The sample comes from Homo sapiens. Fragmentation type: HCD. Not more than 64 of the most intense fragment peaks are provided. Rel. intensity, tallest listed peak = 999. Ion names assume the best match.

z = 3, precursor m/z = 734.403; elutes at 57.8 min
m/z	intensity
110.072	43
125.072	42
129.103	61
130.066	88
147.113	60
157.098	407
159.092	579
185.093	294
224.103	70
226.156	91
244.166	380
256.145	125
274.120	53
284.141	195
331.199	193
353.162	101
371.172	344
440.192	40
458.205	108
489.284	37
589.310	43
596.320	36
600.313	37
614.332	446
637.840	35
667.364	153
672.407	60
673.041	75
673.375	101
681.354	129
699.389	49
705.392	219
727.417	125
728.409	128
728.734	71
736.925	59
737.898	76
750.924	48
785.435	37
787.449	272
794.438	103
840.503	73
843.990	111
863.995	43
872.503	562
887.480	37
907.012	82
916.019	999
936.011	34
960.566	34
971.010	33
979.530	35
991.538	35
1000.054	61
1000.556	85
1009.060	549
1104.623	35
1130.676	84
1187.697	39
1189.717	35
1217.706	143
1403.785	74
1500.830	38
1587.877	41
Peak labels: 147.113 -> y1, 244.166 -> y2, 331.199 -> y3, 614.332 -> y5, 727.417 -> y6, 840.503 -> y7, 489.284 -> y8²⁺, 1187.697 -> y10, 672.407 -> y11²⁺, 736.925 -> y12²⁺, 787.449 -> y13²⁺, 843.990 -> y14²⁺, 872.503 -> y15²⁺, 916.019 -> y16²⁺, 1009.060 -> y17²⁺, 673.041 -> y17³⁺, 705.392 -> y18³⁺, 185.093 -> b2, 371.172 -> b3, 458.205 -> b4, 681.354 -> b12²⁺, 737.898 -> b13²⁺, 1587.877 -> b14, 794.438 -> b14²⁺, 936.011 -> b16²⁺, 979.530 -> b17²⁺, 129.103 -> y1-H2O, 226.156 -> y2-H2O, 596.320 -> y5-H2O, 863.995 -> y15-NH3²⁺, 907.012 -> y16-H2O²⁺, 1000.054 -> y17-H2O²⁺, 353.162 -> b3-H2O, 440.192 -> b4-H2O, 785.435 -> b14-H2O²⁺, 971.010 -> b17-NH3²⁺, 157.098 -> a2, 728.734 -> parent-NH3³⁺, 256.145 -> int(PW-CO), 274.120 -> int(WS), 284.141 -> int(PW), 110.072 -> Imm-H, 159.092 -> Imm-W, 673.375 -> y17³⁺+i, 1000.556 -> y17-H2O²⁺+i
Call: SPWSGITERPLHILPWSPK
Estimated confidence: 99%
Other contenders: nothing close
Mods: none | Formula: C104H157N27O26 | Share of listed intensity explained: 86% | Organism: Homo sapiens | Measured neutral mass: 2200.187 Da